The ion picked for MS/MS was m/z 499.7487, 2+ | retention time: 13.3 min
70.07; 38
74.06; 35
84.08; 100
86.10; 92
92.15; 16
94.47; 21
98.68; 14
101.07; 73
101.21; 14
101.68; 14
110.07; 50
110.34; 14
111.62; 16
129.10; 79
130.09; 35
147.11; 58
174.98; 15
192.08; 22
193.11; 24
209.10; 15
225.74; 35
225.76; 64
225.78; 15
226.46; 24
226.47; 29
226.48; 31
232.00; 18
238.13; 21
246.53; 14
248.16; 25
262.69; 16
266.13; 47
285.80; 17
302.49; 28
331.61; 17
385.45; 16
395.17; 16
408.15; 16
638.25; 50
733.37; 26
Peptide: (cam)-AHENEITK
ID confidence: 50%
Alternative assignments: AH(cam)ENEITK (15%); anything else (35%)
Too few site-determining ions to place the modification firmly.
Neutral mass: 997.483 Da
Ion assignments (top candidate): {"imm T": 74.06, "imm K-NH3": 84.08, "imm L/I": 86.10, "a1": 101.07, "imm H": 110.07, "y1-H2O": 129.10, "y1-NH3": 130.09, "y1": 147.11, "a2": 238.13, "y2": 248.16, "b2": 266.13, "b3": 395.17, "b5": 638.25, "y6": 733.37}

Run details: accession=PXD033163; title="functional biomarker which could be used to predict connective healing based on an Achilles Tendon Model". The sample originates from Homo sapiens. Pulverized tendon solubilized in urea/NaCl/ProteaseMAX with bead disruption, reduced, alkylated, trypsin digested overnight, C18 cleanup; C18 EASY-spray nanoLC on Ultimate 3000 with Q Exactive HF, data-dependent HCD; label-free quantification. Recorded for this sample: material: Achilles tendon biopsy; clinical group: acute Achilles tendon rupture; method: C18 nanoLC, Q Exactive HF, data-dependent HCD. Digested with trypsin. The data were collected using HCD fragmentation.